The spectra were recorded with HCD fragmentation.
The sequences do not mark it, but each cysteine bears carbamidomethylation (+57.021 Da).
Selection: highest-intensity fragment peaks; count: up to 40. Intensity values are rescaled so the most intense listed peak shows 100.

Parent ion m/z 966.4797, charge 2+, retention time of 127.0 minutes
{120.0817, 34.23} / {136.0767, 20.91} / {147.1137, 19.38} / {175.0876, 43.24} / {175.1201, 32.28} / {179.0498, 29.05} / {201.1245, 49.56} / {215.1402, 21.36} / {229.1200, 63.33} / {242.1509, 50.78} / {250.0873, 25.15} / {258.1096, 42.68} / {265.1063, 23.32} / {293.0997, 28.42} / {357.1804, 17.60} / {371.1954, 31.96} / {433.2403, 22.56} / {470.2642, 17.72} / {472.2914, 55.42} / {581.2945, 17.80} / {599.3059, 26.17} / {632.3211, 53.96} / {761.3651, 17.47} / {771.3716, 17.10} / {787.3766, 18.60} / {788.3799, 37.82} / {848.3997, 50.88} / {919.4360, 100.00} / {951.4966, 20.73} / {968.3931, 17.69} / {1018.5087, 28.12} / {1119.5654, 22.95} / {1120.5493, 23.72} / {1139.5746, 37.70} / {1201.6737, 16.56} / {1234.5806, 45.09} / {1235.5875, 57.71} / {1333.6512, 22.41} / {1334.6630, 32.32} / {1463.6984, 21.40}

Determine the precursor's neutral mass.
The value is 1930.945 Da, the product of (m/z − 1.00728) and 2.

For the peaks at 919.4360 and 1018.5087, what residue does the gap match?
Gap of 99.0727 observed, consistent with residue mass 99.0684 for valine (V).

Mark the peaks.
y1 at 175.1201, a2 at 201.1245, b2 at 229.1200, IQ internal at 242.1509, QE internal at 258.1096, QEV internal at 357.1804, IQE internal at 371.1954, b4 at 470.2642, y4 at 472.2914, b5-18 at 581.2945, b5 at 599.3059, y5 at 632.3211, y6 at 761.3651, y7 at 848.3997, y8 at 919.4360, y9 at 1018.5087, y11 at 1234.5806, y11 isotope at 1235.5875, y12 at 1333.6512, y12 isotope at 1334.6630

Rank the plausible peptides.
- EVIQEVDTVASECPSLR [almost certain]

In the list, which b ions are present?
b2, b4 and b5.

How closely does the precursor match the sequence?
The theoretical value, m/z 966.4726, yields a relative error of +7.4 ppm.

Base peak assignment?
m/z 919.4360, ion y8, the last 8 residues (ASECPSLR), charge 1+.